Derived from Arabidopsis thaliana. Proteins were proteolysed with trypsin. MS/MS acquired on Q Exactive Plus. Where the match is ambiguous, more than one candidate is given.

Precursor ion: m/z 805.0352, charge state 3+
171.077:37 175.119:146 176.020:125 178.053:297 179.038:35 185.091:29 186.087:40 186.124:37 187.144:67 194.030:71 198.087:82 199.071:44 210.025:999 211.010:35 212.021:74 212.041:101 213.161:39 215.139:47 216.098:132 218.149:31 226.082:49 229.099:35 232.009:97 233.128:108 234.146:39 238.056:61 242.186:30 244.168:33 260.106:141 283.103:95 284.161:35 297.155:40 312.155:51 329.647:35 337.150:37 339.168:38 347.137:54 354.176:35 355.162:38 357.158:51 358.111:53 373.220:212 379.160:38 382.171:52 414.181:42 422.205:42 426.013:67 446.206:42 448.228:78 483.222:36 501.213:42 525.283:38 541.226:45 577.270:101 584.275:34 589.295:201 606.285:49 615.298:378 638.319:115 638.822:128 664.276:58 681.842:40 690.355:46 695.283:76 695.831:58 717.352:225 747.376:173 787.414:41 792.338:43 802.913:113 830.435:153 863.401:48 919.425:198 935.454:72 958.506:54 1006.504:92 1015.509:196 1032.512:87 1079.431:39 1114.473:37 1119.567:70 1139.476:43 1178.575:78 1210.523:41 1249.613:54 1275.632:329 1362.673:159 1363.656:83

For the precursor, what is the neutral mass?
2412.084 Da, from (m/z − 1.00728) × 3.

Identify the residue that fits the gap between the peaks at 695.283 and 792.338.
The observed gap, 97.055, agrees with the residue mass of proline (P), 97.053.

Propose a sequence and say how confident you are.
MQSQYGPMQSPYGQLQSEPTR
Match probability: 0.99

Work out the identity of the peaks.
175.119	y1
260.106	b2
347.137	b3
357.158	internal PMQ
373.220	y3
379.160	internal SQY
414.181	internal GPMQ
446.206	internal QYGP
589.295	y5
638.319	y11^2
638.822	y11^2+i
681.842	y12^2
695.283	b6
717.352	y6
792.338	b7
830.435	y7
958.506	y8
1015.509	y9
1178.575	y10
1275.632	y11
1362.673	y12

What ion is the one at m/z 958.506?
The identity of the m/z 958.506 peak is y8: the last 8 residues (QLQSEPTR), charge 1+.